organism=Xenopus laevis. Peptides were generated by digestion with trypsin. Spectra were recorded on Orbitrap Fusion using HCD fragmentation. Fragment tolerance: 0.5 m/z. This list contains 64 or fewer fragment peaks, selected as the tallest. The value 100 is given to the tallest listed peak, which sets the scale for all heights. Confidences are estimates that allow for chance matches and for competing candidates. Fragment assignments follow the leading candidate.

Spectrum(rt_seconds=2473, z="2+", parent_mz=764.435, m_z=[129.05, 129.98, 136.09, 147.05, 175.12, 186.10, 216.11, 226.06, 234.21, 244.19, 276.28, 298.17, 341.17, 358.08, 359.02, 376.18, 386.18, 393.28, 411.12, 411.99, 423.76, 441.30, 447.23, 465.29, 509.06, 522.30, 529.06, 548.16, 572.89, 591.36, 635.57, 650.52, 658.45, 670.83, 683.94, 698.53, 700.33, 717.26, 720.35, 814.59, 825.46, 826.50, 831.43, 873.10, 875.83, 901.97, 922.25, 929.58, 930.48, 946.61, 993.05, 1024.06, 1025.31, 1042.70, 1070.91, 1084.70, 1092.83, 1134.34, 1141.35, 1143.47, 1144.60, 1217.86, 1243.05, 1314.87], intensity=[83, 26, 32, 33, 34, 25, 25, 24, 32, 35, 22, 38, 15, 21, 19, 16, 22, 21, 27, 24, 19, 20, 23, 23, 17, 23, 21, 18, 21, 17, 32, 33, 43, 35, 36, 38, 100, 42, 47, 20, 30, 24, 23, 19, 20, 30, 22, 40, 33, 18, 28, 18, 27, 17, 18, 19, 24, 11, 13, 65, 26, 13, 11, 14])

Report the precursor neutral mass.
The expression (m/z − 1.00728) × 2 evaluates to 1526.855 Da.

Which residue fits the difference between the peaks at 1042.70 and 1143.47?
The step is 100.77; threonine (T) has residue mass 101.05 and matches it.

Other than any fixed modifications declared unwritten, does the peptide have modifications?
None to report.

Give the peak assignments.
147.05  y1+
276.28  y2+
717.26  y6+
929.58  y8+
465.29  y8++
1042.70  y9+
1143.47  y10+
670.83  y12++
698.53  b7+
129.05  y1-H2O+
386.18  y3-H2O+
1144.60  y10+ isotope

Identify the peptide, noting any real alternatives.
STPVTIVLPDTKEK
How sure: 99%
Next best: none close